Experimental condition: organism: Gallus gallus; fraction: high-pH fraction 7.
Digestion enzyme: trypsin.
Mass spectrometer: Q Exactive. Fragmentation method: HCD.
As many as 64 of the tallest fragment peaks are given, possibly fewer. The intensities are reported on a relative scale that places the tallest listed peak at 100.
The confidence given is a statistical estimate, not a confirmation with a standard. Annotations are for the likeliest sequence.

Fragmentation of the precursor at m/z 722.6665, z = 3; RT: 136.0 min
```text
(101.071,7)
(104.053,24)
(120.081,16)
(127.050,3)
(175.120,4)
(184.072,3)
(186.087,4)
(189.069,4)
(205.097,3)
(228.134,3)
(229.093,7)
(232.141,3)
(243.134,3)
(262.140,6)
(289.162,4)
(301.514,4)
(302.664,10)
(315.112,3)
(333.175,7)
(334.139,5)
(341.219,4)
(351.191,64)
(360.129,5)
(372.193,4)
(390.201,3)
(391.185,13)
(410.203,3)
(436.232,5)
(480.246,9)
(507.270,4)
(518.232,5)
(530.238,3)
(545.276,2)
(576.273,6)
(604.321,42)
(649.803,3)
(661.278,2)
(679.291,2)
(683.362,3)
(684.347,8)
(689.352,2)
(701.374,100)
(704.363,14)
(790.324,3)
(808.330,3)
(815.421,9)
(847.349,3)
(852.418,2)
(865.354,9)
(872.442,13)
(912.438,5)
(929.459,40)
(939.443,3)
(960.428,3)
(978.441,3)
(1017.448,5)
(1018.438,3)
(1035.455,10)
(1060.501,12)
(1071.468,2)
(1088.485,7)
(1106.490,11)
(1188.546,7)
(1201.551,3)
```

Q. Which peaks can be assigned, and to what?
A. imm Q = 101.071, imm M = 104.053, imm F = 120.081, y1 = 175.120, internal GQ = 186.087, internal MG = 189.069, b2 = 205.097, internal GLG = 228.134, internal GGN = 229.093, y2 = 289.162, y5^2+ = 302.664, y6^2+ = 351.191, y3 = 436.232, y4 = 507.270, b6-18 = 530.238, y5 = 604.321, b7-18 = 661.278, b7 = 679.291, y6-17 = 684.347, y6 = 701.374, b8-18 = 790.324, b8 = 808.330, y7 = 815.421, b9-18 = 847.349, b9 = 865.354, y8 = 872.442, y9-17 = 912.438, y9 = 929.459, b10-18 = 960.428, b10 = 978.441, b11-18 = 1017.448, b11-17 = 1018.438, b11 = 1035.455, y10 = 1060.501, b12-18 = 1088.485, b12 = 1106.490, y12 = 1188.546

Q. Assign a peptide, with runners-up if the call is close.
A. FGQGSAMEGLGAMGGNPPAFNR
Confidence: firm
Other possibilities: none close

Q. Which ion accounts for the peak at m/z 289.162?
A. m/z 289.162 is assigned as y2, that is, the last 2 residues (NR), charge 1+.

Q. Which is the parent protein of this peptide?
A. Non-POU domain-containing octamer-binding protein (NONO, A0A8V0YZ19, Gallus gallus), residues 478 to 499; it is shared, with other genes numbering 1.